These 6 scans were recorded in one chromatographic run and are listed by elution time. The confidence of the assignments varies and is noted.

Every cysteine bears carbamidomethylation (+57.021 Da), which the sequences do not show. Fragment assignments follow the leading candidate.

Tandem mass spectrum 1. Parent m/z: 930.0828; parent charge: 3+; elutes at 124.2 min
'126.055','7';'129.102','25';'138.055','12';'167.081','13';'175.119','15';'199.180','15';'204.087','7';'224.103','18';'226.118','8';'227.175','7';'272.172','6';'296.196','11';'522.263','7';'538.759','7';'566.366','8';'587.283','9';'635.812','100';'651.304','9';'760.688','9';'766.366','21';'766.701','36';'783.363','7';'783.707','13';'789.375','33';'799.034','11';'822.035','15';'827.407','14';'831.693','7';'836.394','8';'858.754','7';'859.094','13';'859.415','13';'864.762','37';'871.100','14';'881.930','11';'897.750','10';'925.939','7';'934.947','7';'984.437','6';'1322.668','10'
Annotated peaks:
* 175.119 = y1 +R
* 272.172 = y2 +P
* 522.263 = y4 +SY
* 651.304 = y5 +E
* 538.759 = y9++
* 587.283 = y10++ +P
* 635.812 = y11++ +P
* 227.175 = b2 +II
* 296.196 = b3-H3PO4
* 199.180 = a2
ID: IIS[+79.9663]PGSSTPSSTRS[+79.9663]PPPGRDESYPR, probability 0.40; alternatively IISPGSST[+79.9663]PSSTRS[+79.9663]PPPGRDESYPR, probability 0.05
These differ only in where the modification sits.

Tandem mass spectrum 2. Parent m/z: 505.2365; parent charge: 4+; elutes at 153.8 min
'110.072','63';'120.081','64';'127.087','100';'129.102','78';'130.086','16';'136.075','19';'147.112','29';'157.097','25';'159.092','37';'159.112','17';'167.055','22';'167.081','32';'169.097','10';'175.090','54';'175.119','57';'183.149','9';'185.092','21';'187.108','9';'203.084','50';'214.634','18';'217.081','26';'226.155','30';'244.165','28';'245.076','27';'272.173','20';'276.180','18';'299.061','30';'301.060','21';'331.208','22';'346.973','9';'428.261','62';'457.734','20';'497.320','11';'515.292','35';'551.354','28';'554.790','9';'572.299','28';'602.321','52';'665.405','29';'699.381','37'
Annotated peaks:
* 175.119 = y1 +R
* 331.208 = y3 +GV
* 428.261 = y4 +P
* 214.634 = y4++
* 515.292 = y5 +S
* 602.321 = y6 +S
* 699.381 = y7 +P
* 203.084 = b2 +AM
* 175.090 = a2
* 129.102 = int(GV-CO)
* 157.097 = int(GV)
* 159.112 = int(VS-CO)
* 167.081 = int(SP-H2O)
* 169.097 = int(VS-H2O)
* 185.092 = int(SP)
* 187.108 = int(VS)
* 110.072 = H immonium
* 120.081 = F immonium
ID: AMVSPFHS[+79.9663]PPSTPSSPGVR, probability 0.40; alternatively AMVS[+79.9663]PFHSPPSTPSSPGVR, probability 0.35; alternatively AMVSPFHSPPST[+79.9663]PSSPGVR, probability 0.05; alternatively AMVSPFHSPPS[+79.9663]TPSSPGVR, probability 0.05
These differ only in where the modification sits.

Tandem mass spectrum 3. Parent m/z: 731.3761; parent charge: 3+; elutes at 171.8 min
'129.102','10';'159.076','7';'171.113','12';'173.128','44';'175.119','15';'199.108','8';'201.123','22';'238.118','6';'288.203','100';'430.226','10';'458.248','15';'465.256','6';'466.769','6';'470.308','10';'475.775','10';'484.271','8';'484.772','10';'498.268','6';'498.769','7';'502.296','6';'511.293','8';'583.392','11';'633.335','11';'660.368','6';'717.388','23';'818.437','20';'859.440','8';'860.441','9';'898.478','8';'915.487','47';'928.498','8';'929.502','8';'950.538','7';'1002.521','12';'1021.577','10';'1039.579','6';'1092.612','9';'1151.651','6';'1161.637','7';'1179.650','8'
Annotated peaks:
* 175.119 = y1 +R
* 288.203 = y2 +I
* 502.296 = y4 +VD
* 660.368 = y6 +SA
* 717.388 = y7 +G
* 818.437 = y8 +T
* 915.487 = y9 +P
* 458.248 = y9++
* 1002.521 = y10 +S
* 201.123 = b2 +TV
* 470.308 = b4 +IR
* 583.392 = b5 +L
* 950.538 = b10-H3PO4
* 475.775 = b10-H3PO4++
* 1021.577 = b11-H3PO4
* 511.293 = b11-H3PO4++
* 1092.612 = b12-H3PO4
* 1179.650 = b13-H3PO4
* 173.128 = a2
* 159.076 = int(AS)
* 171.113 = int(AV)
* 199.108 = int(PT)
ID: TVIRLPSGS[+79.9663]GAASPTGSAVDIR, probability 0.50; alternatively TVIRLPS[+79.9663]GSGAASPTGSAVDIR, probability 0.45
These differ only in where the modification sits.

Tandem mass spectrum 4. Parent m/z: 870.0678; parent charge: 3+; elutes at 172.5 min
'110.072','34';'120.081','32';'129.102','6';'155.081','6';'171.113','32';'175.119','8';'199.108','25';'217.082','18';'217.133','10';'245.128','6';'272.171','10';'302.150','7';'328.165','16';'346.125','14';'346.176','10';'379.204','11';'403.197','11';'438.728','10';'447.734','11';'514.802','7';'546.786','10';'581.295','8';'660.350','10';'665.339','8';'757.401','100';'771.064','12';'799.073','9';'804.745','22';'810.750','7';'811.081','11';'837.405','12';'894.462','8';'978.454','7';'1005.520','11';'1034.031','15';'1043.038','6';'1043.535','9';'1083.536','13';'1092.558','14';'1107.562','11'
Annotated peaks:
* 175.119 = y1 +R
* 272.171 = y2 +P
* 660.350 = y6
* 757.401 = y7 +P
* 379.204 = y7++
* 894.462 = y8 +H
* 447.734 = y8++
* 1092.558 = y10 +PT
* 546.786 = y10++
* 199.108 = b2 +TP
* 346.176 = b3 +F
* 403.197 = b4 +G
* 438.728 = y8-H2O++
* 581.295 = y11-H3PO4++
* 665.339 = y13-H3PO4++
* 328.165 = b3-H2O
* 171.113 = a2
* 837.405 = precursor-H3PO4+++
* 155.081 = int(GP)
* 217.133 = int(PF-CO)
* 245.128 = int(PF)
* 302.150 = int(PFG)
* 110.072 = H immonium
* 120.081 = F immonium
ID: TPFGPLSSRS[+79.9663]APAS[+79.9663]PTHPGLMSPR, probability 0.35; alternatively TPFGPLS[+79.9663]SRSAPAS[+79.9663]PTHPGLMSPR, probability 0.25; alternatively TPFGPLSS[+79.9663]RSAPAS[+79.9663]PTHPGLMSPR, probability 0.25
These differ only in where the modification sits.

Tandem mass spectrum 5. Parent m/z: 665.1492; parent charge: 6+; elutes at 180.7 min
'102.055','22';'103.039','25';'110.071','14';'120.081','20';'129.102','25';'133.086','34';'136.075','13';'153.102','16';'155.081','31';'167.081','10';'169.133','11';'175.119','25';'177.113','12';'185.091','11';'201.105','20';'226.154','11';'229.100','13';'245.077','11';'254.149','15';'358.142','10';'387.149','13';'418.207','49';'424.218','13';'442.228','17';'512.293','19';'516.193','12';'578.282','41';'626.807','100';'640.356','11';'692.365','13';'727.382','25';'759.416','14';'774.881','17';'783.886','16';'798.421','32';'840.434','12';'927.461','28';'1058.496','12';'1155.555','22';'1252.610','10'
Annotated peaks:
* 175.119 = y1 +R
* 512.293 = y4 +SHL
* 640.356 = y5 +Q
* 727.382 = y6 +S
* 798.421 = y7 +A
* 927.461 = y8 +E
* 1058.496 = y9 +M
* 1155.555 = y10 +P
* 578.282 = y10++
* 1252.610 = y11 +P
* 626.807 = y11++
* 418.207 = y11+++
* 783.886 = b14-H3PO4++
* 840.434 = b15-H3PO4++
* 155.081 = int(PG)
* 167.081 = int(SP-H2O)
* 185.091 = int(SP)
* 201.105 = int(PM-CO)
* 229.100 = int(PM)
* 245.077 = int(DE)
* 254.149 = int(PGV)
* 358.142 = int(PME)
* 387.149 = int(PSSD)
* 442.228 = int(PGVTS)
* 516.193 = int(PSSDE)
* 102.055 = E immonium
* 110.071 = H immonium
ID: NS[+79.9663]PVTKT[+79.9663]PPRDLPTIPGVTSPSSDEPPMEASQSHLR, probability 0.45; alternatively NS[+79.9663]PVTKTPPRDLPT[+79.9663]IPGVTSPSSDEPPMEASQSHLR, probability 0.15; alternatively NS[+79.9663]PVT[+79.9663]KTPPRDLPTIPGVTSPSSDEPPMEASQSHLR, probability 0.10
These differ only in where the modification sits.

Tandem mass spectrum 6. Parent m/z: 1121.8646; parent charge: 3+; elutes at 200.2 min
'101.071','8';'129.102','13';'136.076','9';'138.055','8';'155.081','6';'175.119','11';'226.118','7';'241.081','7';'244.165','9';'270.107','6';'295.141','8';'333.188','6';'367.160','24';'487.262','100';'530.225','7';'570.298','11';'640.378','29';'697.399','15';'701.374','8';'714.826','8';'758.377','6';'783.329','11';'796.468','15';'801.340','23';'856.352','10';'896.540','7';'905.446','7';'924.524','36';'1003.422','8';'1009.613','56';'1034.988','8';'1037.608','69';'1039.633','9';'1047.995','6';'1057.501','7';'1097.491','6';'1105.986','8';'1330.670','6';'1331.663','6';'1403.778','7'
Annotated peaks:
* 175.119 = y1 +R
* 333.188 = y3 +GT
* 487.262 = y5 +PG
* 856.352 = y8 +STT[+79.9663]
* 1003.422 = y9 +F
* 714.826 = y14++
* 640.378 = b6
* 697.399 = b7 +G
* 796.468 = b8 +V
* 924.524 = b9 +Q
* 1037.608 = b10 +L
* 570.298 = y6-H3PO4
* 758.377 = y8-H3PO4
* 905.446 = y9-H3PO4
* 1330.670 = y14-H3PO4
* 1009.613 = a10
* 155.081 = int(PG)
* 270.107 = int(PGD)
* 367.160 = int(PPGD)
* 530.225 = int(PPGDY)
* 101.071 = Q immonium
* 136.076 = Y immonium
* 1331.663 = y14-H3PO4 iso1
ID: RVVLGDGVQLPPGDYSTT[+79.9663]PGGTLFSTT[+79.9663]PGGTR, probability 0.40; alternatively RVVLGDGVQLPPGDYS[+79.9663]TTPGGTLFSTT[+79.9663]PGGTR, probability 0.20; alternatively RVVLGDGVQLPPGDY[+79.9663]STTPGGTLFSTT[+79.9663]PGGTR, probability 0.15; alternatively RVVLGDGVQLPPGDYST[+79.9663]TPGGTLFSTT[+79.9663]PGGTR, probability 0.10
These differ only in where the modification sits.

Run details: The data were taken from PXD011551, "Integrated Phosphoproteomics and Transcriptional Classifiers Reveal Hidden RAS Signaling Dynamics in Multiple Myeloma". Derived from Homo sapiens. Cells lysed in guanidine HCl, trypsin digested, desalted on C18, phosphopeptides enriched by Fe3+-IMAC; nanoLC 3.5 h gradient on C18, Q Exactive Plus, data-dependent HCD, label-free. The proteins were cleaved with trypsin. Run on Q Exactive Plus, fragmented with HCD.